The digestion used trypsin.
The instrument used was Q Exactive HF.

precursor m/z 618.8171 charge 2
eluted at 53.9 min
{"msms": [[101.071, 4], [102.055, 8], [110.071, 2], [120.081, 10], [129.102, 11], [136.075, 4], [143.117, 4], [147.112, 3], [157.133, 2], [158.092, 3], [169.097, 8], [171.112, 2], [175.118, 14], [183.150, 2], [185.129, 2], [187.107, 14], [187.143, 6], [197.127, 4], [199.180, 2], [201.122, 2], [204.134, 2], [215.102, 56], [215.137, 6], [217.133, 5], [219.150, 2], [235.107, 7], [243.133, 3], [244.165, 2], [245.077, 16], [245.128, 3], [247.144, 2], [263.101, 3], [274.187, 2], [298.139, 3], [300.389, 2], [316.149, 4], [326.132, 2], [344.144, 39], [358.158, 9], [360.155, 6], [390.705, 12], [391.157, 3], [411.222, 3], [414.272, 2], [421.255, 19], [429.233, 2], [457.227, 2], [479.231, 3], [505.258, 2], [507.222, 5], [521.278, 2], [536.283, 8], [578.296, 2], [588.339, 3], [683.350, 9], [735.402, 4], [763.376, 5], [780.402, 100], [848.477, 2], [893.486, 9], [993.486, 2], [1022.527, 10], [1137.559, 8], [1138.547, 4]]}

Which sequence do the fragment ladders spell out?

The neutral mass is 1235.620 Da for the 2+ precursor at m/z 618.8171.

Reading the y ions from the C-terminus, with water plus a proton (19.018) as the start:
y1 175.118: +156.100 = R
y2 274.187: +99.069 = V
y3 421.255: +147.068 = F
y4 536.283: +115.028 = D
y5 683.350: +147.067 = F
y6 780.402: +97.052 = P
y7 893.486: +113.084 = L/I
y8 1022.527: +129.041 = E
y9 1137.559: +115.032 = D
Final y -> MH+: 99.07 = V

Take a proton (1.007) as the start and read the b series from the N-terminus:
b2 215.102: +214.095 = a gap consistent with D + V
b3 344.144: +129.042 = E
b4 457.227: +113.083 = L/I

Calculated mass 1235.619 Da; matched peptide VDELPFDFVR. The steps do not tell L from I, so the letters chosen there are not shown by the ladders.

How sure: high
Fragment matches: 102.06 (Imm-E), 120.08 (Imm-F), 158.09 (y1-NH3), 175.12 (y1), 187.11 (a2), 215.10 (b2), 215.14 (int EL-CO), 217.13 (int PF-CO), 219.15 (int FV-CO), 235.11 (int FD-CO), 243.13 (int EL), 245.08 (int DE), 245.13 (int PF), 247.14 (int FV), 263.10 (int FD), 274.19 (y2), 316.15 (a3), 326.13 (b3-H2O), 344.14 (b3), 358.16 (int DEL), 360.16 (int PFD), 390.71 (y6²⁺), 421.26 (y3), 429.23 (a4), 457.23 (b4), 507.22 (int PFDF), 536.28 (y4), 683.35 (y5), 763.38 (y6-NH3), 780.40 (y6), 893.49 (y7), 1022.53 (y8), 1137.56 (y9)